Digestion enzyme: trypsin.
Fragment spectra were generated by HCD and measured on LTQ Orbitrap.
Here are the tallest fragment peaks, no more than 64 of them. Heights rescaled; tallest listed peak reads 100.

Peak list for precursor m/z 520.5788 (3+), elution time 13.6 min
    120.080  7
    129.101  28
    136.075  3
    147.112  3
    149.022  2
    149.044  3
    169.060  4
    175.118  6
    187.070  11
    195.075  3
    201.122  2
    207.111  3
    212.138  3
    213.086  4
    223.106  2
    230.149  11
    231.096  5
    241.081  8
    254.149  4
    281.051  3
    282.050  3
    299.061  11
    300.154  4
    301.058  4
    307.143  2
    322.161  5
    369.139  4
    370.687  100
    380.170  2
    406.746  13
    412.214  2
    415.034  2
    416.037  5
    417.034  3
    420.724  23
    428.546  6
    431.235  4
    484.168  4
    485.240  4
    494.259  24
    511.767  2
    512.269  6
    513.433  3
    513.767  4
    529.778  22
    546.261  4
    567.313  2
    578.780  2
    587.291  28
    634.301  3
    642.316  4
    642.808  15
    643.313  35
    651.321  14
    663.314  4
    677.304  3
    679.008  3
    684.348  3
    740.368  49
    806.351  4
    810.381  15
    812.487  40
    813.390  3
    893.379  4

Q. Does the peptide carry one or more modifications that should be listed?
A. Nope.

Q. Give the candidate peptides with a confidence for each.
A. EEQDAFGVESHRR (prob. 99%)

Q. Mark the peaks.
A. y10^2 587.291 | y8^2 494.259 | y7^2 420.724 | y9^2 529.778 | y11-NH3^2 642.808 | y11^2 651.321 | b2-H2O 241.081 | immonium F 120.080 | y1 175.118 | a2 231.096 | b4-H2O 484.168 | b3-H2O 369.139 | y11-H2O^2 642.316 | y5 684.348 | y10-NH3^2 578.780 | y7-NH3^2 412.214
Probably mixed in: EGIPPDQQR, 2+, precursor 520.26. Ions: b2 187.070 | b3 300.154 | y3 431.235 | y4 546.261 | y5 643.313 | y6 740.368